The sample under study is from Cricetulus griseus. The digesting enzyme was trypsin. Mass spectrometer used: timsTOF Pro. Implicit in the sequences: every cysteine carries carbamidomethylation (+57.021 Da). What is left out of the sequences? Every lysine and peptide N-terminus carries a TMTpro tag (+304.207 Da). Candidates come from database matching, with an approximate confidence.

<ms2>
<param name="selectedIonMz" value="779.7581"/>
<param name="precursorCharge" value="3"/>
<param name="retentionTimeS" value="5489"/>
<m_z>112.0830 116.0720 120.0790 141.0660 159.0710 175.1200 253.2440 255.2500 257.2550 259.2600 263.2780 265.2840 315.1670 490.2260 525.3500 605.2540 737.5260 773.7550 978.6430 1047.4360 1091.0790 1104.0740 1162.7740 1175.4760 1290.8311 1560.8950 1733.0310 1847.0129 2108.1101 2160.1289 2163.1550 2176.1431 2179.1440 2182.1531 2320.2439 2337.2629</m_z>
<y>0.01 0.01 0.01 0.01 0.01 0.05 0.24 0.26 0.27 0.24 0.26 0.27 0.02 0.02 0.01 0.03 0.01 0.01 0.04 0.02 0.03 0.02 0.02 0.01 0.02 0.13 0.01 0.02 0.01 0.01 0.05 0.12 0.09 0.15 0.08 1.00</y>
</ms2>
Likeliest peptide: KIQALQQQADDAEDR
Probability: 0.90
Calculated mass: 2336.2581 Da | Precursor error: -2.4 ppm | Explained intensity: 37% | Backbone bonds with an ion: 8 of 14 | From protein: Tropomyosin 4 (Tpm4, A0A8C2QIX5) | Species: Cricetulus griseus | Residues whose order the peaks leave open: I2-Q3, Q7-D10, A12-D14
Explained peaks: precursor at 2337.2629; b14 at 2163.1550; y1 at 175.1200; b3 at 978.6430; y5 at 605.2540; y4 at 490.2260; b6 at 1290.8311; b5 at 1162.7740; y9 at 1047.4360; y10 at 1175.4760; precursor-H2O+++ at 773.7550; b4++ at 525.3500; b10 at 1733.0310; b1 at 737.5260